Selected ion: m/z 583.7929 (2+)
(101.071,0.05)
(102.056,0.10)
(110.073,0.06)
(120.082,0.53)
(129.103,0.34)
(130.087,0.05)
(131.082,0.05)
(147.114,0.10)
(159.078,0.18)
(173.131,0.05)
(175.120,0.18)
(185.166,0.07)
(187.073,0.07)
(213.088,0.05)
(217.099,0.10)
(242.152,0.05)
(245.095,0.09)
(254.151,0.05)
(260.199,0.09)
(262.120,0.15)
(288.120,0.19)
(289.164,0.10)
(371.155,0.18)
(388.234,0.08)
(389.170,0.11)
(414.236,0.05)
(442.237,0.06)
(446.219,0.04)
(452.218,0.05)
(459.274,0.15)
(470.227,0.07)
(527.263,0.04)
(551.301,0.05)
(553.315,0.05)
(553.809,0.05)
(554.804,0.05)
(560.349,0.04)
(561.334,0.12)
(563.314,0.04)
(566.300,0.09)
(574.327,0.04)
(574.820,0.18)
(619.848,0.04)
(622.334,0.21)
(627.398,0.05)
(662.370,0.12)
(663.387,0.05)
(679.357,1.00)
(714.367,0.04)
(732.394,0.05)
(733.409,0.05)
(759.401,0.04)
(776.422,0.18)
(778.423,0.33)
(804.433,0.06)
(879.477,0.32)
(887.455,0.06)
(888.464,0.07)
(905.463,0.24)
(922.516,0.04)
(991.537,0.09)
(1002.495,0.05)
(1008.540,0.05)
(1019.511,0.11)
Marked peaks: y7 679.36; y8 778.42; y9 879.48; y6 622.33; b3 288.12; y1 175.12; b4-H2O 371.16; b2 159.08; y5 459.27; b4 389.17; y3 289.16; imm E 102.06; y4 388.23; internal GE 187.07; b5-H2O 470.23; y5-NH3 442.24; a2 131.08
Rank 1: TGETVGYAVGGR (90%)
Modifications: none | Formula: C49H79N15O18 | Monoisotopic mass: 1165.5728 Da | Error: -1.3 ppm | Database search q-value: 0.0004 | From protein: Peptidase C14 caspase domain-containing protein (C3Y92_11990, A0A4V0YQY3) | Observed mass: 1165.571 Da

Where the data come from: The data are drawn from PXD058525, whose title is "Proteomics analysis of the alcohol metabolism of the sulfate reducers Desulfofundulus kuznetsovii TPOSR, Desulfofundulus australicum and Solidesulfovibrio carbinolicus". Sample conditions: material: cells; genotype: wild type; treatment: electron donor: ethanol; dose: 20 mM; medium: sulfate basal medium with cobalt and vitamin B12; time: mid-exponential phase. The digesting enzyme was trypsin. Fragmentation: HCD; instrument: Orbitrap Exploris 480.